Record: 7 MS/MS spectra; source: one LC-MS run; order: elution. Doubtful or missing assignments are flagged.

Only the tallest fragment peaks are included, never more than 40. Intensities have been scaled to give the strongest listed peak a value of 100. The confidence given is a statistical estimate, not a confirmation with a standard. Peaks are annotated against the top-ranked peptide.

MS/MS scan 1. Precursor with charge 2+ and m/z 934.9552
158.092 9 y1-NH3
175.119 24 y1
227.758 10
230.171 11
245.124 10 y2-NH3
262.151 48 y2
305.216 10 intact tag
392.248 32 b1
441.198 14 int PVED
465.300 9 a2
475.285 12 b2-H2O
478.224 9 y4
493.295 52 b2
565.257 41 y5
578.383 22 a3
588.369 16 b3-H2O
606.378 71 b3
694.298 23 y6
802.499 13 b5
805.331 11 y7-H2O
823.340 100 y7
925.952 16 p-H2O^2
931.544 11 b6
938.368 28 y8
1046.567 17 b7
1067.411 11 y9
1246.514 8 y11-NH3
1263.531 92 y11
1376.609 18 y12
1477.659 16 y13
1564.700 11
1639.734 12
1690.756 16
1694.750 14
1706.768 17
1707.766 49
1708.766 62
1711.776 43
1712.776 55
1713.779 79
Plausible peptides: {"[+304.2071]-STLPVEDEESSESR": "99%"}

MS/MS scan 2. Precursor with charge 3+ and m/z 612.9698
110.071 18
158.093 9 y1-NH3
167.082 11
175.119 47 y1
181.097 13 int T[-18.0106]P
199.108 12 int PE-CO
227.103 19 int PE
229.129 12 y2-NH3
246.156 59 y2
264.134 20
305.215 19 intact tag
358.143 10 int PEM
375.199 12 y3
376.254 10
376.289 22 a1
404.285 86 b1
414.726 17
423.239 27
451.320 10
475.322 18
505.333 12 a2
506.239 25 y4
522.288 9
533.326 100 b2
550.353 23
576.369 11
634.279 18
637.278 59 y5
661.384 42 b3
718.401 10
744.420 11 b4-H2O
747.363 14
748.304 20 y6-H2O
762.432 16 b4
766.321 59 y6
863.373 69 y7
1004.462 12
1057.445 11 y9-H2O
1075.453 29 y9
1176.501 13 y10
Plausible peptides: {"[+304.2071]-VEQTET[-18.0106]PEMMEAR": "65%", "[+304.2071]-VEQTE[-18.0106]TPEMMEAR": "25%"}

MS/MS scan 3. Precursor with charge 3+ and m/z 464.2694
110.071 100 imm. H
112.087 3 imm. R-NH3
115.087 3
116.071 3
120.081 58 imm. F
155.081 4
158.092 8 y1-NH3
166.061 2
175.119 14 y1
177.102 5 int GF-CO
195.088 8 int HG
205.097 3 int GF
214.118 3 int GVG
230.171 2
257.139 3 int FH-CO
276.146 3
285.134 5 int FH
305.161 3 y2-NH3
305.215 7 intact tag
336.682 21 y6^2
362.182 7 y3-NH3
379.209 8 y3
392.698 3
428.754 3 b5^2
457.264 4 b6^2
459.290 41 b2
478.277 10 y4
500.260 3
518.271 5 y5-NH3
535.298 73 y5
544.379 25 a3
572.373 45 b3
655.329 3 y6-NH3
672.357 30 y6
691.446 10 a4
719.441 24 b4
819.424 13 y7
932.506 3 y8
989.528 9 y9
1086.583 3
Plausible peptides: {"[+304.2071]-PGLFHGVGFR": "99%"}

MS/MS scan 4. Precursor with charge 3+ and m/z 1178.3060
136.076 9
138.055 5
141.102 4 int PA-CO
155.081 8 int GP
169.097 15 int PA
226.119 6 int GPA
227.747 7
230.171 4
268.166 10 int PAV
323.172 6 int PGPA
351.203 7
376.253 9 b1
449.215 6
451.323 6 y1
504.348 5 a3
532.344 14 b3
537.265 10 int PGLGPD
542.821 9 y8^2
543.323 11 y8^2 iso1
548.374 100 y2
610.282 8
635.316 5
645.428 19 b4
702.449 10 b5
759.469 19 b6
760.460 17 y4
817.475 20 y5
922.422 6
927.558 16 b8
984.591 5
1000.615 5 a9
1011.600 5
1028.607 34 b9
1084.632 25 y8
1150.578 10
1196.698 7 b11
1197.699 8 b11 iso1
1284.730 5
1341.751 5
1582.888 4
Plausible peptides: {"[+304.2071]-AGVLGGPATPASGPGPASAEPAVTEPGLGPDPK[+304.2071] picked at isotope +2": "90%"}

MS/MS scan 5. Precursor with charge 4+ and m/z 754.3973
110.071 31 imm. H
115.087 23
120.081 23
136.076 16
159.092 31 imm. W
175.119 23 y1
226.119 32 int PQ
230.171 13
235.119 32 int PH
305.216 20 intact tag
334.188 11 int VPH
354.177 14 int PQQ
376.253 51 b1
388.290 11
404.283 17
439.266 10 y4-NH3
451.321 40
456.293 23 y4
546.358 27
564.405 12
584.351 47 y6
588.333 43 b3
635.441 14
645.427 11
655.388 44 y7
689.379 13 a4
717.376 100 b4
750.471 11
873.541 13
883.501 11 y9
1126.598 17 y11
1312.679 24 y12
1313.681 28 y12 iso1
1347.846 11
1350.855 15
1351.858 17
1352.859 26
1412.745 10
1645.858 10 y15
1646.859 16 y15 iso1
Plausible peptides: {"[+304.2071]-APDEPQQAQVPHVWGWEVAGAPALR picked at isotope +1": "90%"}

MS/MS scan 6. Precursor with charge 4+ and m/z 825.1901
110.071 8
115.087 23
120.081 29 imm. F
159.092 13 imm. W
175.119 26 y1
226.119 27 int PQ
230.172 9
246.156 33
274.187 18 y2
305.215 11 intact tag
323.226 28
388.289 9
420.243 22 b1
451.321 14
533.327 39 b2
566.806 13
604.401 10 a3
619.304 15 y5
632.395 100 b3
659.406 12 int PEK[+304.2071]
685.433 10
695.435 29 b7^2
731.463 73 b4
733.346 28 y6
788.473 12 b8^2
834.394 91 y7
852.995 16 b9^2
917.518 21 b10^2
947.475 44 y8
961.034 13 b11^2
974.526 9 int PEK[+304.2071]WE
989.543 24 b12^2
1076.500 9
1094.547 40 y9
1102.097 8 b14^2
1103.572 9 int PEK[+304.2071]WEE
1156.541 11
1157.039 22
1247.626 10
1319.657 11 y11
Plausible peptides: {"[+304.2071]-DLVVPEK[+304.2071]WEESGPQFITNSEEVR picked at isotope +1": "99%"}

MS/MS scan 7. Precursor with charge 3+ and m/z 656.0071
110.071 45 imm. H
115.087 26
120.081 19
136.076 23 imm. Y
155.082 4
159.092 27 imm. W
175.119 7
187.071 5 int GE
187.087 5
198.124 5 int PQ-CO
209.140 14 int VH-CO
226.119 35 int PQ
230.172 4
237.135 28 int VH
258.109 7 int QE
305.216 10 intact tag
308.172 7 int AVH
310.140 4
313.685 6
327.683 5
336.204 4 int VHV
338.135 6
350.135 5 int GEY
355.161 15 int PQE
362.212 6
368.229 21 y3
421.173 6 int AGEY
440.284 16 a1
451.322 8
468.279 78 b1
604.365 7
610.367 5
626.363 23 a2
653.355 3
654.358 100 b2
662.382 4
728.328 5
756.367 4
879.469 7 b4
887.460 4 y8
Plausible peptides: {"[+304.2071]-YWPQEAGEYAVHVL": "75%"}

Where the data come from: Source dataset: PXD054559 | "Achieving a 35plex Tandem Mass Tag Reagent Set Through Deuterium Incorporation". Taxonomy: Homo sapiens. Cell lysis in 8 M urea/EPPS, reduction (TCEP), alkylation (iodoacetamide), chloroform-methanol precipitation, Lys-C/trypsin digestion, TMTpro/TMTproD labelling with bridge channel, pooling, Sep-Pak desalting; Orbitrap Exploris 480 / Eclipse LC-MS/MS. Cleaved with trypsin. Fragmentation technique: HCD.